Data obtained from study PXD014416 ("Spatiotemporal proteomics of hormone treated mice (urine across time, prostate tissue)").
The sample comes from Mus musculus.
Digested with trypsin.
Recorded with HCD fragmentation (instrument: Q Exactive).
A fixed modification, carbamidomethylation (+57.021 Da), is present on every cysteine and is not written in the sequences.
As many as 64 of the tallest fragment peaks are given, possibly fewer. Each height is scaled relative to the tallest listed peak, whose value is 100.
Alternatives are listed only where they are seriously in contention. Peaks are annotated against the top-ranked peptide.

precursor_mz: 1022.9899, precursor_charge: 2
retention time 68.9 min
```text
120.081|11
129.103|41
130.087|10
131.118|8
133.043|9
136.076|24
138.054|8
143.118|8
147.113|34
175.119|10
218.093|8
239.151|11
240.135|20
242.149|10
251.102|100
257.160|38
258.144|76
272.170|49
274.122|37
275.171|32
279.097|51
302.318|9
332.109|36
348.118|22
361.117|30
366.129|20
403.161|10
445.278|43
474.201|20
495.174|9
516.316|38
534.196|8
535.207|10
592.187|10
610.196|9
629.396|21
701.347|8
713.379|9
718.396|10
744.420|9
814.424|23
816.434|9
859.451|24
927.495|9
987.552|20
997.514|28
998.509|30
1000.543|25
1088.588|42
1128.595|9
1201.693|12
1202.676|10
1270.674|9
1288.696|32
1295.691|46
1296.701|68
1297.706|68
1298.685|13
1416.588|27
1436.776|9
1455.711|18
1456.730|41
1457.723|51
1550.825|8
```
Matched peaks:
| m/z | ion |
|---|---|
| 147.113 | y1 +K |
| 275.171 | y2 +Q |
| 445.278 | y4 +GI |
| 516.316 | y5 +A |
| 629.396 | y6 +I |
| 744.420 | y7 +D |
| 859.451 | y8 +D |
| 987.552 | y9 +K |
| 1088.588 | y10 +T |
| 1201.693 | y11 +L |
| 1288.696 | y12 +S |
| 718.396 | y13^2+ +F |
| 1550.825 | y14 +D |
| 279.097 | b2 +DY |
| 366.129 | b3 +S |
| 495.174 | b4 +E |
| 610.196 | b5 +D |
| 1416.588 | b12 |
| 129.103 | y1-H2O |
| 130.087 | y1-NH3 |
| 257.160 | y2-H2O |
| 258.144 | y2-NH3 |
| 348.118 | b3-H2O |
| 592.187 | b5-H2O |
| 251.102 | a2 |
| 242.149 | int(IQ) |
| 332.109 | int(SED) |
| 120.081 | Imm-F |
| 136.076 | Imm-Y |
Best candidate: DYSEDFSLTKDDIAGIQK
Confidence: high, 99%
Close rivals: none found
PTMs: none
Elemental formula: C89H137N21O34
Theoretical neutral mass: 2043.9637 Da
Precursor mass error: +0.8 ppm
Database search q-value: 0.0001
Protein: Matrilysin (Mmp7, Q10738)
Protein positions: 239-256
Measured neutral mass: 2043.965 Da